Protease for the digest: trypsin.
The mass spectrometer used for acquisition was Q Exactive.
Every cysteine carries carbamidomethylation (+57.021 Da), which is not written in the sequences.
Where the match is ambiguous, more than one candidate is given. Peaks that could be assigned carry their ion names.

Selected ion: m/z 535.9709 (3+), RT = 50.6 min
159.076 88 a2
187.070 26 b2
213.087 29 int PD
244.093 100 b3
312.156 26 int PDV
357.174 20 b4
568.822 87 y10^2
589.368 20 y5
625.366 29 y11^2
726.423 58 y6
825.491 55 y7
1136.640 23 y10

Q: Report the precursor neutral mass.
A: 1604.891 Da, calculated as (m/z − 1.00728) × 3.

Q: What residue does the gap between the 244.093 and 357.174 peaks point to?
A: Gap of 113.081 observed, consistent with residue mass 113.084 for leucine or isoleucine (L/I).

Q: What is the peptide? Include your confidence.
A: DAGLLPDVVHTSLLR (high)

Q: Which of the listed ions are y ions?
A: y5, y6, y7, y10 and y11.

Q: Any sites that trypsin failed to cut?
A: No missed cleavages.